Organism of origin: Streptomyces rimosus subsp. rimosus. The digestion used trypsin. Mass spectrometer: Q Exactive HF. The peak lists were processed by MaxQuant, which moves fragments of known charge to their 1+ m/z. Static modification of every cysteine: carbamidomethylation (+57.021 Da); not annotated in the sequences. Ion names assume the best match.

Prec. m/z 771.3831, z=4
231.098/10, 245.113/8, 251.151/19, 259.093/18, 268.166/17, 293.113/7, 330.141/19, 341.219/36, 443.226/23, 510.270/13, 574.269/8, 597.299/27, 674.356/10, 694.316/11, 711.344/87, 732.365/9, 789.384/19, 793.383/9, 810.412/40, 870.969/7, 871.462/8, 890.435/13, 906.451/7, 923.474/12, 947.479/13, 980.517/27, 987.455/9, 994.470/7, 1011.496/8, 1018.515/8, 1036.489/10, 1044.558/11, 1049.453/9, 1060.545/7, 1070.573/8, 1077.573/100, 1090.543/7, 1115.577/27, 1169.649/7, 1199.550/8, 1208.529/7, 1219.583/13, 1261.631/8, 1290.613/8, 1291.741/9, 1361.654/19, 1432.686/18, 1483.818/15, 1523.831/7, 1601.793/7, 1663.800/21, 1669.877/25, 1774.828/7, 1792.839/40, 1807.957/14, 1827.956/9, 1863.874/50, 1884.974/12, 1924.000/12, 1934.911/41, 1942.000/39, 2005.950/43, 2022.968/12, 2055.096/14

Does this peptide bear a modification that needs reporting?
No, none to report.

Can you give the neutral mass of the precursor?
Taking the proton mass 1.00728 off the m/z and then multiplying by 4 gives 3081.503 Da.

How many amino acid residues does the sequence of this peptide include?
28 residues in total.

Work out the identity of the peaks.
510.27 is y4, 597.30 is y5 +S, 711.34 is y6 +N, 810.41 is y7 +V, 980.52 is y9 +GL, 1077.57 is y10 +P, 330.14 is b3 +SNQ, 443.23 is b4 +L, 574.27 is b5 +M, 1011.50 is b9, 1261.63 is b11 +HL, 1663.80 is b14 +SWE, 1792.84 is b15 +E, 1863.87 is b16 +A, 1934.91 is b17 +A, 2005.95 is b18 +A, 694.32 is y6-NH3, 793.38 is y7-NH3, 1060.55 is y10-NH3, 994.47 is b9-NH3, 1774.83 is b15-H2O, 231.10 is EE-CO internal, 251.15 is HL internal, 259.09 is EE internal, 268.17 is PGL internal

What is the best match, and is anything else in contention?
SNQLMPKPDHLSWEEAAAPGLVNSTAYR - secure, 99%